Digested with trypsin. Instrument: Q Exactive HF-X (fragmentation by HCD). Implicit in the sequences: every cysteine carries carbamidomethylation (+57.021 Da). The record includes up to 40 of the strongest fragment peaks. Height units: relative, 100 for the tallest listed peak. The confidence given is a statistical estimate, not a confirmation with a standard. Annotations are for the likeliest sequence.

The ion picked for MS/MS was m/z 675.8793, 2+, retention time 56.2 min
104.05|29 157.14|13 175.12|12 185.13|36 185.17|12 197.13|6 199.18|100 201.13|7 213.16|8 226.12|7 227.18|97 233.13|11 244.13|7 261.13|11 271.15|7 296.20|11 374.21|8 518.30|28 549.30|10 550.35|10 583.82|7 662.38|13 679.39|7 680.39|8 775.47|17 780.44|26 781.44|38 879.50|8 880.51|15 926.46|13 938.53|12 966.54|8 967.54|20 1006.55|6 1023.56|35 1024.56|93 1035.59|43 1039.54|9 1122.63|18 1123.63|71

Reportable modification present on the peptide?
No modifications to list.

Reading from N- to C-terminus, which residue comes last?
It is lysine (K).

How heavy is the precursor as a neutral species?
First m/z − 1.00728, then × 2: 1349.744 Da.

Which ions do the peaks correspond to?
immonium M	104.05
a2	157.14
b2	185.13
PYL internal	374.21
y9²⁺	518.30
y5	549.30
y10²⁺	583.82
y6	662.38
y7	775.47
y8	938.53
y9	1035.59

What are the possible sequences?
LAMPYLLTATEK (0.99)
Another precursor seems to contribute: LLVGSVTEYVIR, charge 2, m/z 674.91; its peaks: y1 175.12, b2 227.18, y4 550.35, y5 679.39, y6 780.44, y7 879.50, y8 966.54, y9 1023.56, y10 1122.63